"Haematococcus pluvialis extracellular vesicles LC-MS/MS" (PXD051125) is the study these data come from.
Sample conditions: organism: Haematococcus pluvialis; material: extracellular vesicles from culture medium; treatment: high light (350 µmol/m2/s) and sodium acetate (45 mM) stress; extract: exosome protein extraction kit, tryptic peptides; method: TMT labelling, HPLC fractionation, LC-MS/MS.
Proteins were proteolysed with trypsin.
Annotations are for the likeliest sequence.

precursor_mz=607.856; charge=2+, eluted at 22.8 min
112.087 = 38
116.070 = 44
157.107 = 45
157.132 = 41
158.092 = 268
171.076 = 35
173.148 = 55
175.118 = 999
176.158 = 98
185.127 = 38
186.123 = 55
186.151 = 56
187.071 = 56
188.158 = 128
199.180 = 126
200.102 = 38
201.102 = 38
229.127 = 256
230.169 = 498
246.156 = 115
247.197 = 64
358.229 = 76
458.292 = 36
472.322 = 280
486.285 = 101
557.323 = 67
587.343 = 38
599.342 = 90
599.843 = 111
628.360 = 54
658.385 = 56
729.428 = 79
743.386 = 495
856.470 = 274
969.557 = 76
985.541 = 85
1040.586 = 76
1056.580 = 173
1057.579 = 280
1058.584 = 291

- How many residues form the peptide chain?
  Peptide length = 9 residues.

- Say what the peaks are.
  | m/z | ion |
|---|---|
| 175.118 | y1+ +R |
| 246.156 | y2+ +A |
| 472.322 | y4+ +LI |
| 587.343 | y5+ +D |
| 658.385 | y6+ +A |
| 729.428 | y7+ +A |
| 358.229 | b1+ +[TMT6plex]-Q |
| 486.285 | b2+ +Q |
| 557.323 | b3+ +A |
| 628.360 | b4+ +A |
| 743.386 | b5+ +D |
| 856.470 | b6+ +L |
| 969.557 | b7+ +I |
| 1040.586 | b8+ +A |
| 157.107 | y1-H2O+ |
| 158.092 | y1-NH3+ |
| 229.127 | y2-NH3+ |
| 458.292 | a2+ |
| 599.342 | precursor-NH3++ |
| 157.132 | internal IA-CO |
| 185.127 | internal IA |
| 187.071 | internal AD |
| 200.102 | internal QA |
| 112.087 | immonium R-NH3 |
| 230.169 | tag ion |
| 599.843 | precursor-NH3++ isotope |

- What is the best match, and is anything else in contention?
  [TMT6plex]-QQAADLIAR (0.99)

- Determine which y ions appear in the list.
  y1, y2, y4, y5, y6 and y7.